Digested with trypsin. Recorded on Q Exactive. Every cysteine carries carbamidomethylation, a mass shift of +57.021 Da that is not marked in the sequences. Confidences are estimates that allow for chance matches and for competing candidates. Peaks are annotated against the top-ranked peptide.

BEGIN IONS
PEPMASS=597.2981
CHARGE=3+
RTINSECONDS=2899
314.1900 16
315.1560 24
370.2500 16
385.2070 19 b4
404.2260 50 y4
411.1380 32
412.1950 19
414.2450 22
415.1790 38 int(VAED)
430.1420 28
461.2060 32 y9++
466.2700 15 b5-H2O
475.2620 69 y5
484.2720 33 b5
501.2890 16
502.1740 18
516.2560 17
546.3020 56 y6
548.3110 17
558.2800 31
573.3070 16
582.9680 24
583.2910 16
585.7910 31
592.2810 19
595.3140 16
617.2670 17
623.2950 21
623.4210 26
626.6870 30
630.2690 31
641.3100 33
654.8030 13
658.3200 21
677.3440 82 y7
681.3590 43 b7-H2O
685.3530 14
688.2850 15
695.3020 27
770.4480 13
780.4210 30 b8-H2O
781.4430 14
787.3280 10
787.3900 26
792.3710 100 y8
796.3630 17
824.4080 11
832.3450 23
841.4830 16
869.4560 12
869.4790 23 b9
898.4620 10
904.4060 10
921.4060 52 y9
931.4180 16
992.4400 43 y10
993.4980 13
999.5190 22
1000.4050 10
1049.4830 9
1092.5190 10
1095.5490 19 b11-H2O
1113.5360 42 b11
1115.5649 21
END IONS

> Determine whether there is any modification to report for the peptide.
No, nothing to report.

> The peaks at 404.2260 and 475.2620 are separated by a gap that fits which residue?
The match is alanine (A): gap 71.0360, residue mass 71.0371.

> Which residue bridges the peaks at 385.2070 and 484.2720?
The distance between the peaks is 99.0650, which fits the residue mass of valine (V), 99.0684.

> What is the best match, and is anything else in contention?
EAALVSQVAEDMAAAASR (99%)